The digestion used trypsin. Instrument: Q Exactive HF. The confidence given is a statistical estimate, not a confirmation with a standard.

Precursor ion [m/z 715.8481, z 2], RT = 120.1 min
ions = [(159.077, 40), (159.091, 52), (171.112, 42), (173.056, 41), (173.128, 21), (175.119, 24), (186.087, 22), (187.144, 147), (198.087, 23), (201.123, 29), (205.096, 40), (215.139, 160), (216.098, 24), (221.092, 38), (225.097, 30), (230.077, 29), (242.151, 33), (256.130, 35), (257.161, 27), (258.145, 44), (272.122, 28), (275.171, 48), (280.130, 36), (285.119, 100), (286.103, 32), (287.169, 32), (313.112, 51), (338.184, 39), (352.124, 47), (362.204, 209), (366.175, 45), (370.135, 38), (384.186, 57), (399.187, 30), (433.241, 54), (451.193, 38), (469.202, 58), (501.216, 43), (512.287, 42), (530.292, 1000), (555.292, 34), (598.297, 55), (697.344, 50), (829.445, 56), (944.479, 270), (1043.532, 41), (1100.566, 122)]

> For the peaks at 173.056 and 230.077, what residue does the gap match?
Peak-to-peak difference 57.021; matches glycine (G), residue mass 57.021.

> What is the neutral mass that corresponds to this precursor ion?
The neutral mass is 1429.682 Da, from (m/z − 1.00728) × 2.

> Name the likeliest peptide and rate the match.
GDGTGVDLWPASQK 99%

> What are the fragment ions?
| m/z | ion |
|---|---|
| 530.292 | y5+ |
| 944.479 | y8+ |
| 362.204 | y3+ |
| 1100.566 | y10+ |
| 469.202 | b6-H2O+ |
| 384.186 | PASQ internal |
| 829.445 | y7+ |
| 433.241 | y4+ |
| 159.091 | imm W |
| 313.112 | b4-H2O+ |
| 275.171 | y2+ |
| 258.145 | y2-NH3+ |
| 512.287 | y5-H2O+ |
| 173.056 | b2+ |
| 1043.532 | y9+ |
| 159.077 | GT internal |
| 370.135 | b5-H2O+ |
| 256.130 | PAS internal |
| 230.077 | b3+ |
| 272.122 | GVD internal |
| 257.161 | y2-H2O+ |
| 216.098 | SQ internal |
| 198.087 | SQ-H2O internal |

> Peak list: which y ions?
y2, y3, y4, y5, y7, y8, y9 and y10.

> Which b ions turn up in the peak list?
b2 and b3.

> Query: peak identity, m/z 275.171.
Peak at m/z 275.171, assigned y2+: the last 2 residues (QK), charge 1+.